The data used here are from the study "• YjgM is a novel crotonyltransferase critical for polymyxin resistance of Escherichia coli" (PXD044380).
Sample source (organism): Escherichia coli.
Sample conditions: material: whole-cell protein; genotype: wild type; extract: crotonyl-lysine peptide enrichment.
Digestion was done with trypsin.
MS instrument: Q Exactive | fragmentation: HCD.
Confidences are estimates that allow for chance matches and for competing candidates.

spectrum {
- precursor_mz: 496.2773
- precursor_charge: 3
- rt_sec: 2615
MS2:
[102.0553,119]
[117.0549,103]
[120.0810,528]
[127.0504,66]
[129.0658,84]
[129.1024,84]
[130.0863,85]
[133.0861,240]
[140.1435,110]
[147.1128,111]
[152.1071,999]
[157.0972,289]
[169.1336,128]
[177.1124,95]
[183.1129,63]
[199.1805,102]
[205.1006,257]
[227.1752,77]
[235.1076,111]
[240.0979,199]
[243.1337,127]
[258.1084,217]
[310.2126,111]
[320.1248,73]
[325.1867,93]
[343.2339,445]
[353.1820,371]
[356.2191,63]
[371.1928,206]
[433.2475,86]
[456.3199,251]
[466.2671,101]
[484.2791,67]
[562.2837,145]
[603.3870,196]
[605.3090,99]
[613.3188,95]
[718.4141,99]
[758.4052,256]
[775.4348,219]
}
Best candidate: EQLLEVGDFLK(cr)K
Match confidence: high
Theoretical neutral mass: 1485.8079 Da | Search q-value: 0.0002 | Taxon: Escherichia coli | Neutral mass: 1485.810 Da
Identified fragments:
| m/z | ion |
|---|---|
| 102.0553 | a1 |
| 120.0810 | immonium F |
| 129.1024 | y1-H2O |
| 130.0863 | y1-NH3 |
| 147.1128 | y1 |
| 157.0972 | int VG |
| 199.1805 | int LL-CO |
| 227.1752 | int LL |
| 240.0979 | b2-H2O |
| 243.1337 | int LE |
| 258.1084 | b2 |
| 310.2126 | int LK(cr) |
| 320.1248 | int GDF |
| 343.2339 | y2 |
| 353.1820 | b3-H2O |
| 356.2191 | int LLE |
| 371.1928 | b3 |
| 456.3199 | y3 |
| 466.2671 | b4-H2O |
| 484.2791 | b4 |
| 603.3870 | y4 |
| 613.3188 | b5 |
| 718.4141 | y5 |
| 758.4052 | y6-NH3 |
| 775.4348 | y6 |